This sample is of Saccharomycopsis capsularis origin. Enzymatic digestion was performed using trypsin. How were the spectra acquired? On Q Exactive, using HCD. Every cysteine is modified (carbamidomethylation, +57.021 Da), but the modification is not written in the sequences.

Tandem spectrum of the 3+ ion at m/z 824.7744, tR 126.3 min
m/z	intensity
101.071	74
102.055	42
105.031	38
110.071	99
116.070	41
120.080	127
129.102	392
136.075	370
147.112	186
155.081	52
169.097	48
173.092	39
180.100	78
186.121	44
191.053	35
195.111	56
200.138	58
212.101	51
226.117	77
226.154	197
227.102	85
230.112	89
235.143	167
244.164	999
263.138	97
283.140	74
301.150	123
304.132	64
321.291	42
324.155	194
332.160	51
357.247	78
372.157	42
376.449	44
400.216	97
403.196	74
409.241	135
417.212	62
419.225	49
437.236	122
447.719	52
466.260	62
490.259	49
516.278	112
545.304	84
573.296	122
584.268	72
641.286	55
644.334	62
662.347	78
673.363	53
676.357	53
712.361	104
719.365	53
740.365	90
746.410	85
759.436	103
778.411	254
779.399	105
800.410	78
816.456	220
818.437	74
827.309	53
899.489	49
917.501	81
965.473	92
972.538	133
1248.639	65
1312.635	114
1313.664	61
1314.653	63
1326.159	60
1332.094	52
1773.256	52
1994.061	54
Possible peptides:
1. YVSTQVVGVPPEIMGVGPAYAIPK: 90%
Molecular formula: C115H182N26O32S | Calculated monoisotopic mass: 2471.3134 Da | Precursor error: -4.9 ppm | Matched intensity: 50% | Protein: acetyl-CoA C-acyltransferase (DASC09_025160, A0AAV5QKT3) | Protein positions: 288-311 | Order taken from the database: Y1-V2, S3-P11, E12-M14, G15-V16, P18-A21
Assignments: 147.11 -> y1, 244.16 -> y2, 357.25 -> y3, 759.44 -> y7, 816.46 -> y8, 972.54 -> y10, 673.36 -> y13^2, 263.14 -> b2, 129.10 -> y1-H2O, 226.15 -> y2-H2O, 400.22 -> y8-NH3^2, 332.16 -> b3-H2O, 235.14 -> a2, 226.12 -> GPA internal, 324.16 -> PPE internal, 403.20 -> PAYA internal, 419.23 -> AYAI internal, 437.24 -> PPEI internal, 516.28 -> PAYAI internal, 101.07 -> immonium Q, 102.06 -> immonium E, 136.08 -> immonium Y